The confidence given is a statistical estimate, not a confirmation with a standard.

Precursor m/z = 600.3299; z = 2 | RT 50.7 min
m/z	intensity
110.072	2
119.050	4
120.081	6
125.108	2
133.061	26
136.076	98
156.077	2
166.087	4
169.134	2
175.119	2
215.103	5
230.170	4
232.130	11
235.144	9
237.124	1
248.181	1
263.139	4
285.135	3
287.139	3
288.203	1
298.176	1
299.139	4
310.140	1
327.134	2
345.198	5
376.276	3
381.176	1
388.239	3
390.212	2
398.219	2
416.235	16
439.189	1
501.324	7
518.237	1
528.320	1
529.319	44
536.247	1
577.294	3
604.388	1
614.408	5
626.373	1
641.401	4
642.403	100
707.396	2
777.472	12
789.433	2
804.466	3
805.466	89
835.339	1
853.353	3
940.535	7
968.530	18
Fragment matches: 642.403 b4+; 136.076 Y immonium; 805.466 b5+; 529.319 b3+; 133.061 y1+; 968.530 b6+; 416.235 b2+; 777.472 a5+; 232.130 y2+; 235.144 internal-YV-CO; 940.535 a6+; 501.324 a3+; 345.198 b1+; 614.408 a4+; 215.103 y2-NH3+; 263.139 internal-YV; 230.170 tag ion; 299.139 internal-YY-CO; 388.239 a2+; 327.134 internal-YY
First choice: [TMT6plex]-DAILYYVN
Confidence in the match: very strong, 99%
PTMs: a TMT 6/10/11-plex tag on the N-terminus
Molecular formula: C54[13C]4H87N10[15N]O16
Precursor error: +1.3 ppm
Protein: Alpha-1B-glycoprotein (A1bg, Q19LI2)
Position in protein: 273-280
Peptide ends: one end was not made by the enzyme

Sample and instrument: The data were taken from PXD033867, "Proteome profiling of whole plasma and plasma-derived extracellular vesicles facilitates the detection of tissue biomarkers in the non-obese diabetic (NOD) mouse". Sample origin: Mus musculus. Sample conditions: strain: NOD; fraction: HiRIEF fraction 01. The protein sample was treated with trypsin for digestion. The spectra come from Q Exactive HF, and fragmentation was by HCD.